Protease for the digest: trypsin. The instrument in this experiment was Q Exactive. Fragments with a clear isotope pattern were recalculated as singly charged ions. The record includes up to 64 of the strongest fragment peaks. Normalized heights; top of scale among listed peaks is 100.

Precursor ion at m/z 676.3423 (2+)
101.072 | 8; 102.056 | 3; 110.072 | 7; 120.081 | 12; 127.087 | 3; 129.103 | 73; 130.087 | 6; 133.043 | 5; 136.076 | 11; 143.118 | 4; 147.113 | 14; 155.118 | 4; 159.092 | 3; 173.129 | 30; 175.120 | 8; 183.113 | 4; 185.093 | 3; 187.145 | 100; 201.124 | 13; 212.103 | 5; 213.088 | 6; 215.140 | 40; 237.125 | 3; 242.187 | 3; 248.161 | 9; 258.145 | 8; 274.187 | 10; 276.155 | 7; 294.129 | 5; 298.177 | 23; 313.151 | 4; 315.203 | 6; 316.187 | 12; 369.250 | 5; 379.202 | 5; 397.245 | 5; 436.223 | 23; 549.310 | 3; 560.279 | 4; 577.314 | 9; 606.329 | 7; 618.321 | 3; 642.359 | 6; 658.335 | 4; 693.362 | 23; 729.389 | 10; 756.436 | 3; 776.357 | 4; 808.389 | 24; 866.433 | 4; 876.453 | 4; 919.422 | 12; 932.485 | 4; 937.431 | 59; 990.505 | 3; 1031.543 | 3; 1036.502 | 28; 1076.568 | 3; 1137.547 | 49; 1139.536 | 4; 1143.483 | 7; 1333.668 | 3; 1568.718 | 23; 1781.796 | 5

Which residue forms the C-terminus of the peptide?
K (lysine).

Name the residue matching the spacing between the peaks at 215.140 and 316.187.
The match is threonine (T): gap 101.047, residue mass 101.048.

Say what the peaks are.
102.06 is Imm-E, 129.10 is y1-H2O, 130.09 is y1-NH3, 147.11 is y1, 173.13 is TV-CO internal, 183.11 is TV-H2O internal, 187.15 is a2, 201.12 is TV internal, 215.14 is b2, 248.16 is y2, 258.15 is SGI internal, 298.18 is b3-H2O, 316.19 is b3, 379.20 is y3, 397.25 is b4-H2O, 436.22 is y4, 549.31 is y5, 606.33 is y6, 693.36 is y7, 808.39 is y8, 919.42 is y9-H2O, 937.43 is y9, 1036.50 is y10, 1137.55 is y11

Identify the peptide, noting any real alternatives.
TLTVEDSGIGMTK - 0.99